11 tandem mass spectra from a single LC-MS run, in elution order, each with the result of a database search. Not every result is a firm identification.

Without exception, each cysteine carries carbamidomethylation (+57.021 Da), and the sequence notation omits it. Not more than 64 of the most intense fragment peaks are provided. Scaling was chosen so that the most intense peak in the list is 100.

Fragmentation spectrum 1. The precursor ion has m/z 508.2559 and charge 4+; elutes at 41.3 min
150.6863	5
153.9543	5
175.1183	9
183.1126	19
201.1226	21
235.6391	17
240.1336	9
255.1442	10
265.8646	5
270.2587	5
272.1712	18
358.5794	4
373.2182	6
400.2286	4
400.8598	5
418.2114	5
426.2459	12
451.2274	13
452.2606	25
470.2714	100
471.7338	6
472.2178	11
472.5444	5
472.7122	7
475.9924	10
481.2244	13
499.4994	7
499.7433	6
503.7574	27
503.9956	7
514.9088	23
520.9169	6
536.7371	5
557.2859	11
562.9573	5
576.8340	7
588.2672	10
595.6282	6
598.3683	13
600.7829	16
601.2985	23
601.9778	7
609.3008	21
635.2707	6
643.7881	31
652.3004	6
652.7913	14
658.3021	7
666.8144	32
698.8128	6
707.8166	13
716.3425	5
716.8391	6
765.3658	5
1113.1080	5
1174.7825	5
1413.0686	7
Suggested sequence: unassigned
Precursor neutral mass: 2028.994 Da

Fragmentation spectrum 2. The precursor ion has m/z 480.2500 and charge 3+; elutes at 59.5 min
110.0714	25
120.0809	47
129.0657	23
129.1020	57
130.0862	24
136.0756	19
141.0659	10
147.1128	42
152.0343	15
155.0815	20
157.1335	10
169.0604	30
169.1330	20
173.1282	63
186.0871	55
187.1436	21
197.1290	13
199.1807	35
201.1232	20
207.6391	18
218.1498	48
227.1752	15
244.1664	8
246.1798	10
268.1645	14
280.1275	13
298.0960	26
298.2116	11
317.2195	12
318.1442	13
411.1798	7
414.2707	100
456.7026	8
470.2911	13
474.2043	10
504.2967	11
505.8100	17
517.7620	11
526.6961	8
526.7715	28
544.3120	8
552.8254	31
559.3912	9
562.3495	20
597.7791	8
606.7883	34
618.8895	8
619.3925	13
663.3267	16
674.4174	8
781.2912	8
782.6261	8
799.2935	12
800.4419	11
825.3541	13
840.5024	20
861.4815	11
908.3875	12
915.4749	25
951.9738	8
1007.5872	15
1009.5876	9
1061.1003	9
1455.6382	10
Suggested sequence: ILCHN[Deamidated]GETVPVAK (prob. 98%)
Chemical formula: C62H103N17O20S; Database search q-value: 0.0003; Precursor neutral mass: 1437.728 Da; Order taken from the database: N5-E7, T8-V9
Peak labels:
147.1128,y1
218.1498,y2
317.2195,y3
414.2707,y4
207.6391,y4^2+
915.4749,y9
526.7715,y10^2+
606.7883,y11^2+
663.3267,y12^2+
227.1752,b2
825.3541,b7
129.1020,y1-H2O
130.0862,y1-NH3
201.1232,y2-NH3
517.7620,y10-H2O^2+
597.7791,y11-H2O^2+
908.3875,b8-H2O
199.1807,a2
268.1645,int. PVA
411.1798,int. LCH
110.0714,immonium H

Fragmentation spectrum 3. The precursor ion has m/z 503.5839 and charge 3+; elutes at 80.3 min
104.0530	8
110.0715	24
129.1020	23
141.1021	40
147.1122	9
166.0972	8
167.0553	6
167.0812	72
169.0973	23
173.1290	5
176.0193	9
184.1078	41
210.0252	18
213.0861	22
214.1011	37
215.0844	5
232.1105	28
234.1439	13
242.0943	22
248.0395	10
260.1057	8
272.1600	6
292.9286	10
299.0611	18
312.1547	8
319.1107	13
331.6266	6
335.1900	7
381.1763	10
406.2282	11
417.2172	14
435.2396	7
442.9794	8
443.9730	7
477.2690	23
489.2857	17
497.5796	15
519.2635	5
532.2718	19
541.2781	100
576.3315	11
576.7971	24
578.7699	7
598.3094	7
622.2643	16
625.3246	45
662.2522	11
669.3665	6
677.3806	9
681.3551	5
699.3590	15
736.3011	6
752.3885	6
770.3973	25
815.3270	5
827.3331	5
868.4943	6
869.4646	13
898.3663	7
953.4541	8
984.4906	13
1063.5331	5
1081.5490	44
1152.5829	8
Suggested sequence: unknown
Precursor neutral mass: 1507.730 Da

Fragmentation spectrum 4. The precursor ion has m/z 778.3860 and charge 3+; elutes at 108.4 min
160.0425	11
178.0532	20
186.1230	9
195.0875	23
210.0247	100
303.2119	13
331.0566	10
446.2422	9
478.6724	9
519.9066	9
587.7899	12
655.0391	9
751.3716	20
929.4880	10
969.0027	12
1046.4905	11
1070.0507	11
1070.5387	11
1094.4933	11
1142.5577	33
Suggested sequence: GHSN[Deamidated]GRVPGLNTPFFGEFDRK (prob. 90%)
Chemical formula: C104H153N31O31; Precursor neutral mass: 2332.136 Da; Order taken from the database: G1-H2, S3-N4, G5-T12, P13-F15, G16-D19, R20-K21
Peak labels:
303.2119,y2
751.3716,y6
1142.5577,y9
969.0027,y17^2+
195.0875,b2
587.7899,b12-NH3^2+

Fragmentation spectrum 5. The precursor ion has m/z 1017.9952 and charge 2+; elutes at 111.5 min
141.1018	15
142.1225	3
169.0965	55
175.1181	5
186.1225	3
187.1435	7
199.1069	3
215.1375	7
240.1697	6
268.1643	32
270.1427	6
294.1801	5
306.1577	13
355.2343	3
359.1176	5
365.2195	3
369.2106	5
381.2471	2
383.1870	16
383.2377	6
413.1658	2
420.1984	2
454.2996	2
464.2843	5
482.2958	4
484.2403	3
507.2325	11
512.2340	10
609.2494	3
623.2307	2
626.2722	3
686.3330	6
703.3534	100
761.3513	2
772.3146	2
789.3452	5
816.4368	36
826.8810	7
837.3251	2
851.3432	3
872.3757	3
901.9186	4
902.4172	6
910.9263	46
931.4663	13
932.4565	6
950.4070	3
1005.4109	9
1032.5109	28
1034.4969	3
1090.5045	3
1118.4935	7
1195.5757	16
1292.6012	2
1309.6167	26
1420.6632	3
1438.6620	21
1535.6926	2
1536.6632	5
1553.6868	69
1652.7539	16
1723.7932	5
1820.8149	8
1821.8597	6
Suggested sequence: LTPAVN[Deamidated]ENYTDIPVSNMR (prob. 99%)
Chemical formula: C87H139N23O31S; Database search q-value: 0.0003; Precursor neutral mass: 2033.976 Da; Order taken from the database: L1-T2, P13-V14
Peak labels:
175.1181,y1
306.1577,y2
420.1984,y3
507.2325,y4
703.3534,y6
816.4368,y7
931.4663,y8
1032.5109,y9
1195.5757,y10
1309.6167,y11
1438.6620,y12
1553.6868,y13
1652.7539,y14
826.8810,y14^2+
1723.7932,y15
910.9263,y16^2+
215.1375,b2
482.2958,b5
686.3330,y6-NH3
1292.6012,y11-NH3
1536.6632,y13-NH3
901.9186,y16-H2O^2+
902.4172,y16-NH3^2+
294.1801,b3-H2O
365.2195,b4-H2O
464.2843,b5-H2O
187.1435,a2
454.2996,a5
141.1018,int. PA-CO
169.0965,int. PA
199.1069,int. TP
268.1643,int. PAV
270.1427,int. TPA
359.1176,int. N[Deamidated]EN
369.2106,int. TPAV
512.2340,int. PAVN[Deamidated]E
626.2722,int. PAVN[Deamidated]EN

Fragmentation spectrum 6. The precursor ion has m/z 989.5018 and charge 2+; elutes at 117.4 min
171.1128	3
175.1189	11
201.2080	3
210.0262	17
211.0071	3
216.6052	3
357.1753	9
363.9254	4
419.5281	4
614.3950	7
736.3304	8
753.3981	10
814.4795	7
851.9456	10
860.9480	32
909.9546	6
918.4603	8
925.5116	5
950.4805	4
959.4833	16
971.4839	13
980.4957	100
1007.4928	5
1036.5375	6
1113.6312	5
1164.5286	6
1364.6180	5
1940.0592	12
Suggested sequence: AADQLAKEGIEAEVINLR, carrying a calcium ion in place of two protons (+37.947 Da) at an undetermined site (prob. 40%)
Precursor neutral mass: 1976.989 Da
Peak labels:
175.1189,y1
614.3950,y5
814.4795,y7
1113.6312,y10
918.4603,y16^2+
736.3304,b7
1164.5286,b11
1364.6180,b13
925.5116,y8-H2O
909.9546,y16-NH3^2+
980.4957,prec-H2O^2+
171.1128,int. GI

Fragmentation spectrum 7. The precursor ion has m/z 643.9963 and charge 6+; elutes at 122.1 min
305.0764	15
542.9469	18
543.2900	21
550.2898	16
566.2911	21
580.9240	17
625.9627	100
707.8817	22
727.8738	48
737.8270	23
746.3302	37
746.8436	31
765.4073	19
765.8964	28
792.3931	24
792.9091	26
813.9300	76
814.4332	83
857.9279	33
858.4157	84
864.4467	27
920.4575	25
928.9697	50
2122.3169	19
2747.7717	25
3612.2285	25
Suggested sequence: HSIVEQTAMQHNDPLSLVETPDDQLDREELRLK isolated at M+2 (prob. 60%)
Precursor neutral mass: 3857.934 Da (M+2 peak)
Peak labels:
707.8817,y11^2+
765.4073,y12^2+
813.9300,y13^2+
542.9469,y13^3+
864.4467,y14^2+
928.9697,y15^2+
566.2911,b5
746.3302,b13^2+
920.4575,y15-NH3^2+
737.8270,b13-NH3^2+
814.4332,y13^2+ isotope

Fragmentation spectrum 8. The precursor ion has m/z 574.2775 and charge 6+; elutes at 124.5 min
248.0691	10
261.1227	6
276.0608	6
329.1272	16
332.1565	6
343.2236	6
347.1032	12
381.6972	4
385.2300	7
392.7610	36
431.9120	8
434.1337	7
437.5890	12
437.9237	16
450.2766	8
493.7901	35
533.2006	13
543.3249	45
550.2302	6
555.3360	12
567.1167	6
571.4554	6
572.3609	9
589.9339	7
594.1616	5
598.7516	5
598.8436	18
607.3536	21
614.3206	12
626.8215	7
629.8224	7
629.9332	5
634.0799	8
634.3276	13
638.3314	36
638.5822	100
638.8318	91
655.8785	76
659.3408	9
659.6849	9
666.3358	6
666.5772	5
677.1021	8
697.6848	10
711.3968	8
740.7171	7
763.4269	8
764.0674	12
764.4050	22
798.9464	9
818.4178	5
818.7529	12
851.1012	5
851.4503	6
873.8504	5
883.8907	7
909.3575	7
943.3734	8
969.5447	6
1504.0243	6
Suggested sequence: VSCADCPTPYAKDLEVASQPQVSDVLAVARR with a calcium ion in place of two protons (+37.947 Da) (unlocalised) (prob. 90%)
Precursor neutral mass: 3439.621 Da
Peak labels:
572.3609,y5
343.2236,y6^2+
392.7610,y7^2+
450.2766,y8^2+
493.7901,y9^2+
543.3249,y10^2+
607.3536,y11^2+
655.8785,y12^2+
437.5890,y12^3+
763.4269,y14^2+
798.9464,y15^2+
969.5447,y18^2+
697.6848,y19^3+
764.0674,y21^3+
818.4178,y22^3+
533.2006,b5
385.2300,y3-NH3
555.3360,y5-NH3
598.8436,y11-NH3^2+
711.3968,y13-NH3^2+
329.1272,b3-H2O
248.0691,int. SC
261.1227,int. PY
347.1032,int. CAD
434.1337,int. SCAD
437.9237,y12^3+ isotope
764.4050,y21^3+ isotope
818.7529,y22^3+ isotope

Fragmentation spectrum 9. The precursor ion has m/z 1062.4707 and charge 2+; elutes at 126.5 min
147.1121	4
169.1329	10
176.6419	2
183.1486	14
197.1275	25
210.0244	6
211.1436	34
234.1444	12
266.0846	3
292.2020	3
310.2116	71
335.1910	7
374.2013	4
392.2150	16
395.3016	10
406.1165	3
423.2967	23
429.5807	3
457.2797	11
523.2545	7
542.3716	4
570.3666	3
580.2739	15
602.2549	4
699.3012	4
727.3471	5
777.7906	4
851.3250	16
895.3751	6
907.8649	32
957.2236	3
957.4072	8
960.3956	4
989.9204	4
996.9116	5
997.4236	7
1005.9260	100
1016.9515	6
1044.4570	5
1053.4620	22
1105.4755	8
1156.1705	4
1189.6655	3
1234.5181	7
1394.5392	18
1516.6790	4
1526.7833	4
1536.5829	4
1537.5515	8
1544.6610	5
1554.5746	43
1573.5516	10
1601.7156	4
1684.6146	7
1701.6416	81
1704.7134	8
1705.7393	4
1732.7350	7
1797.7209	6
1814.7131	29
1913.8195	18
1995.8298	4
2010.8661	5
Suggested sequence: IPVIFCCENNQFGMGTSK plus a sodium ion in place of a proton (+21.982 Da), site not determined (prob. 90%)
Precursor neutral mass: 2122.927 Da
Peak labels:
147.1121,y1
234.1444,y2
335.1910,y3
392.2150,y4
523.2545,y5
580.2739,y6
727.3471,y7
1234.5181,y11
1394.5392,y12
1554.5746,y13
777.7906,y13^2+
1701.6416,y14
851.3250,y14^2+
1814.7131,y15
907.8649,y15^2+
1913.8195,y16
957.4072,y16^2+
2010.8661,y17
1005.9260,y17^2+
211.1436,b2
310.2116,b3
423.2967,b4
570.3666,b5
1544.6610,b12
1732.7350,b14
374.2013,y4-H2O
1536.5829,y13-H2O
1537.5515,y13-NH3
1684.6146,y14-NH3
1797.7209,y15-NH3
996.9116,y17-H2O^2+
997.4236,y17-NH3^2+
292.2020,b3-H2O
183.1486,a2
395.3016,a4
542.3716,a5
1053.4620,prec-H2O^2+
169.1329,int. PV-CO
197.1275,int. PV
457.2797,int. PVIF

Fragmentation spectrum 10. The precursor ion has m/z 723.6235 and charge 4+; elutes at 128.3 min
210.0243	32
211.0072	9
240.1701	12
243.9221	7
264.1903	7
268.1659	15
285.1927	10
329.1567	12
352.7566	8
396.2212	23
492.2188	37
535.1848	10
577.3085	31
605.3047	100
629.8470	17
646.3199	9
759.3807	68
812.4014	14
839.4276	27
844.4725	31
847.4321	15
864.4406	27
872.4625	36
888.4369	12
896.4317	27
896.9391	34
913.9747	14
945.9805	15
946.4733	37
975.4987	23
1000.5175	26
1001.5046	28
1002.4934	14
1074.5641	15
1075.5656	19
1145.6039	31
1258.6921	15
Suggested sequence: RGDYIPGLQVDGM[Oxidation]DVLAVQEGTRWAK isolated at M+1 (prob. 90%)
Chemical formula: C126H200N36O40S; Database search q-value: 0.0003; Precursor neutral mass: 2890.465 Da (M+1 peak); Order taken from the database: R1-D3, P6-G7, D11-V15, E20-K26
Peak labels:
847.4321,y7
975.4987,y8
1074.5641,y9
1145.6039,y10
1258.6921,y11
629.8470,y11^2+
896.4317,y16^2+
945.9805,y17^2+
329.1567,b3
492.2188,b4
605.3047,b5
759.3807,b7
872.4625,b8
1000.5175,b9
864.4406,y16-CH4SO^2+
913.9747,y17-CH4SO^2+
577.3085,a5
268.1659,int. IPG
396.2212,int. PGLQ
896.9391,y16^2+ isotope
1075.5656,y9 isotope

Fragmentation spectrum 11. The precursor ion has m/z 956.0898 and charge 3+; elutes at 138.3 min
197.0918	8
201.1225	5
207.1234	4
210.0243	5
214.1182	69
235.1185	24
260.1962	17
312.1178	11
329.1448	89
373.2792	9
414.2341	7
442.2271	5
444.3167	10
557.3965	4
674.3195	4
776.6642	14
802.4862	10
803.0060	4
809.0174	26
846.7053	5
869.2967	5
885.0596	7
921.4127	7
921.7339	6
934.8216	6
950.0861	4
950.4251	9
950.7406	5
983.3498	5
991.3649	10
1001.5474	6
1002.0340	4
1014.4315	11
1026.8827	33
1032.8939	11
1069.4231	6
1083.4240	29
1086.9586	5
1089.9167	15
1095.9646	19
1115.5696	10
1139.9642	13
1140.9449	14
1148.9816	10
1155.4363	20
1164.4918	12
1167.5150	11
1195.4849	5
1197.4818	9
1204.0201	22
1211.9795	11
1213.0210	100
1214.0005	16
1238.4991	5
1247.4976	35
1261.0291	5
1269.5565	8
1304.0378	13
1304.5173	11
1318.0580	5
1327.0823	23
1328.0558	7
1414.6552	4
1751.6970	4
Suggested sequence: NVDIPHYYLFEECCADNMLALIK with a calcium ion in place of two protons (+37.947 Da) (unlocalised) (prob. 90%)
Precursor neutral mass: 2865.248 Da
Peak labels:
260.1962,y2
373.2792,y3
444.3167,y4
557.3965,y5
802.4862,y7
1751.6970,y14
1014.4315,y16^2+
1095.9646,y17^2+
1164.4918,y18^2+
1213.0210,y19^2+
1269.5565,y20^2+
846.7053,y20^3+
1327.0823,y21^2+
214.1182,b2
329.1448,b3
442.2271,b4
1032.8939,b16^2+
1089.9167,b17^2+
1155.4363,b18^2+
1211.9795,b19^2+
1247.4976,b20^2+
1304.0378,b21^2+
1086.9586,y17-H2O^2+
1204.0201,y19-H2O^2+
1261.0291,y20-NH3^2+
1318.0580,y21-H2O^2+
197.0918,b2-NH3
312.1178,b3-NH3
1238.4991,b20-H2O^2+
414.2341,a4
950.0861,prec-H2O^3+
950.4251,prec-NH3^3+
207.1234,int. PH-CO
235.1185,int. PH

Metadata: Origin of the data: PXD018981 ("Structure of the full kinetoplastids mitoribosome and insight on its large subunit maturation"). Organisms in this study: Leishmania tarentolae and Trypanosoma cruzi cruzi. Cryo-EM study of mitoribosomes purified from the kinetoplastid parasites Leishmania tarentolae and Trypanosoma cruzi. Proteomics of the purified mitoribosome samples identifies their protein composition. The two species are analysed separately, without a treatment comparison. Proteolysis: trypsin. Acquisition instrument: Q Exactive.